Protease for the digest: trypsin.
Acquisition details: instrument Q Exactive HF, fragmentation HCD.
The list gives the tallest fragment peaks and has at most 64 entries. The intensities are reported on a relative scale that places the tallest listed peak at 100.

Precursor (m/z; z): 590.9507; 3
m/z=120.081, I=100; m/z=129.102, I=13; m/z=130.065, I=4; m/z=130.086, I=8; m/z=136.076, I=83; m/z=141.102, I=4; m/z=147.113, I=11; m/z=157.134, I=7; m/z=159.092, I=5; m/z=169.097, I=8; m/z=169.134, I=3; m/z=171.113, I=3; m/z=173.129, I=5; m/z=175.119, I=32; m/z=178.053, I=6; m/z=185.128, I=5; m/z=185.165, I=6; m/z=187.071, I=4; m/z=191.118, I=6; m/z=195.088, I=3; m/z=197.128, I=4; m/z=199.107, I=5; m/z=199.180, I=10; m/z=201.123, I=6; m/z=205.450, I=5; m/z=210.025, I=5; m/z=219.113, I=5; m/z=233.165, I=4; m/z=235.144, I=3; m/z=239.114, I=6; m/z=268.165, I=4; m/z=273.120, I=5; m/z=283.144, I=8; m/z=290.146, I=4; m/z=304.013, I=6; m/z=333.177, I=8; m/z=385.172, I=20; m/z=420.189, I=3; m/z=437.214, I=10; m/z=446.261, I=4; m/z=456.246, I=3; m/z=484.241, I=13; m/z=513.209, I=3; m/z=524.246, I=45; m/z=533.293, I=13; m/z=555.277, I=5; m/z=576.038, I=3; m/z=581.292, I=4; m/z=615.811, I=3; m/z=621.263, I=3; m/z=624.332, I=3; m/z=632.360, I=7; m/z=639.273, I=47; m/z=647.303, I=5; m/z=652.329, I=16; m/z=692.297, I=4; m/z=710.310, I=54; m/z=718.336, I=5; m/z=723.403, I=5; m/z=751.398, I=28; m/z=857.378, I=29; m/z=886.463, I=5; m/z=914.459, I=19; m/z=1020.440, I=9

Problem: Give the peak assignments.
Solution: 175.12: y1 +R | 290.15: y2 +D | 437.21: y3 +F | 219.11: y3++ | 524.25: y4 +S | 639.27: y5 +D | 710.31: y6 +A | 857.38: y7 +F | 1020.44: y8 +Y | 169.10: b2 +AP | 268.17: b3 +V | 652.33: b7 | 751.40: b8 +V | 914.46: b9 +Y | 273.12: y2-NH3 | 420.19: y3-NH3 | 621.26: y5-H2O | 692.30: y6-H2O | 141.10: a2 | 624.33: a7 | 723.40: a8 | 886.46: a9 | 169.13: int. PV-CO | 171.11: int. PT-CO | 187.07: int. GE | 197.13: int. PV | 199.11: int. PT | 385.17: int. PTGE | 484.24: int. PTGEV | 581.29: int. PVPTGE | 647.30: int. PTGEVY | 120.08: imm(F) | 136.08: imm(Y)

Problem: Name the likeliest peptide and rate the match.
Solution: APVPTGEVYFADSFDR
Confidence in the match: confident, 99%

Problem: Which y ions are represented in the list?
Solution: y1, y2, y3, y4, y5, y6, y7 and y8.

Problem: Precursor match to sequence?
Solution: The expected m/z is 590.9493, making the error +2.4 ppm.